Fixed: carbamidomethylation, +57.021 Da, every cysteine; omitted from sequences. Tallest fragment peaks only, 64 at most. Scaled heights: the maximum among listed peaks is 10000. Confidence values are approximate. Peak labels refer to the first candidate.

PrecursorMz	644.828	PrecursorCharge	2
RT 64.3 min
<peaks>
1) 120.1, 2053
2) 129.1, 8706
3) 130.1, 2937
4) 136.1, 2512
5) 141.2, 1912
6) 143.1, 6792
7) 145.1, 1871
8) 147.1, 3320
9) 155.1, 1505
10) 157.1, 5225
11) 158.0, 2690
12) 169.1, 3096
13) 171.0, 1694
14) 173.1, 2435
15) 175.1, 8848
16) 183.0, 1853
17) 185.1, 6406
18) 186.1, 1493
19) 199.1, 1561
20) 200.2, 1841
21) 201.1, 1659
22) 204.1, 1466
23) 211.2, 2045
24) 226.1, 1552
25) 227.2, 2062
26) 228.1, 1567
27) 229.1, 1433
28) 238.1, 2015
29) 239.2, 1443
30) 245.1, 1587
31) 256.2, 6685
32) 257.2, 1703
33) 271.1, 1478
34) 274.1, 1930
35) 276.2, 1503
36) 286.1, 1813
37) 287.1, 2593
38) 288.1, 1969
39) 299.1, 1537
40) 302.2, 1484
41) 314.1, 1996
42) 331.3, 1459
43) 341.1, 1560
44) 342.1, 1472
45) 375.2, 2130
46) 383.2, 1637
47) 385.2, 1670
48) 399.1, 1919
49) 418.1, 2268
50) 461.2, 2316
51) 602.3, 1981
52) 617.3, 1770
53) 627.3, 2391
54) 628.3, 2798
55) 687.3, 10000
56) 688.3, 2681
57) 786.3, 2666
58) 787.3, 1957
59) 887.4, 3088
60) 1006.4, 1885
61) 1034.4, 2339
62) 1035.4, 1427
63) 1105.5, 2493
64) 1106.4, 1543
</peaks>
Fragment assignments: a1 129.1 | y1-H2O 157.1 | y1 175.1 | y2-NH3 271.1 | b2 286.1 | b3-H2O 383.2 | b5-H2O 627.3 | b5-NH3 628.3
Candidates, best first:
1) REDEDVKEIR (uncertain)
2) GRGQDSEEVIAK (outside chance)
The fragments do not clearly separate these candidates.

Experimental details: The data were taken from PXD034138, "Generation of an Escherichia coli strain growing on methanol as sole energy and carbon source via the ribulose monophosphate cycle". Sample source (organism): Escherichia coli. Conditions of this sample: material: cells. The proteins underwent trypsin digestion. Instrument: Orbitrap Fusion Lumos. Fragment tolerance: 0.5 m/z.